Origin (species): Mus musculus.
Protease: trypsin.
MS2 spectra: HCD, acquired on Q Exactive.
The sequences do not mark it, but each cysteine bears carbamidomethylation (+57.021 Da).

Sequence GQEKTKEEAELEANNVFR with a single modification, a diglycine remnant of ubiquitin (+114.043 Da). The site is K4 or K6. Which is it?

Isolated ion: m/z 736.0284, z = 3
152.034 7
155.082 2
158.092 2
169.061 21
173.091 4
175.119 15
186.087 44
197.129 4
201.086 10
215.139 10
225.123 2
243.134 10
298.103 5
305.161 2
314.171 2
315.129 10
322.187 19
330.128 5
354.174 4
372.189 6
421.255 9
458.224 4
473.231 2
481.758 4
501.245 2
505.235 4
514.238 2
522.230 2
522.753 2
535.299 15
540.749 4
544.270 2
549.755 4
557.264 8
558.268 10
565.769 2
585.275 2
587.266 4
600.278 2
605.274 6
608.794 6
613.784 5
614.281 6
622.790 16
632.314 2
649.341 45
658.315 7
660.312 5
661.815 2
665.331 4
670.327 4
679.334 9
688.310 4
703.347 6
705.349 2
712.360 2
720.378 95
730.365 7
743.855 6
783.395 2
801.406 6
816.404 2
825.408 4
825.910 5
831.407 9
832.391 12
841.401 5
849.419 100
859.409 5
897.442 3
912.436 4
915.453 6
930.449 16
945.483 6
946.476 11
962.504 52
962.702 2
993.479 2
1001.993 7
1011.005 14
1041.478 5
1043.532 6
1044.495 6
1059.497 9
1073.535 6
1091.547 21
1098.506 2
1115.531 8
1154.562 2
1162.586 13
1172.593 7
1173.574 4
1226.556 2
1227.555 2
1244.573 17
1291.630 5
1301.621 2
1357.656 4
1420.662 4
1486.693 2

Fits K4, not K6: b4 at 557.264, b5 at 658.315 and y14^2+ at 825.408. The modification resides on K4; written in full, GQEK[GG]TKEEAELEANNVFR.

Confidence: 98%
Assigned peaks:
849.419	y7
720.378	y6
962.504	y8
649.341	y5
186.087	b2
1091.547	y9
169.061	b2-NH3
322.187	y2
1244.573	b10
622.790	b10^2+
175.119	y1
535.299	y4
1011.005	y16^2+
1162.586	y10
832.391	y7-NH3
946.476	y15^2+
215.139	int(EL-CO)
243.134	int(EL)
201.086	int(EA)
315.129	b3
558.268	b9^2+
831.407	y7-H2O
421.255	y3
679.334	b11^2+
1115.531	b9
557.264	b4
658.315	b5
1001.993	y16-H2O^2+
1044.495	b8
743.855	b12^2+
945.483	y8-NH3
372.189	int(EK[GG])
1073.535	y9-H2O
614.281	b10-NH3^2+
915.453	b7
703.347	y6-NH3
613.784	b10-H2O^2+
330.128	int(EEA)
825.910	y14^2+ 13C
298.103	b3-NH3
1291.630	y11
481.758	y8^2+
1420.662	y12
354.174	int(EK[GG]-H2O)
670.327	b11-H2O^2+
825.408	y14^2+
549.755	b9-NH3^2+
458.224	int(KEEA)
173.091	int(EA-CO)
1357.656	b11
897.442	b7-H2O
314.171	int(AEL)
158.092	a2
1227.555	b10-NH3
1098.506	b9-NH3
522.753	b8^2+
632.314	y5-NH3
1226.556	b10-H2O
816.404	y14-H2O^2+
1486.693	b12
225.123	int(EL-H2O)
514.238	b8-NH3^2+
305.161	y2-NH3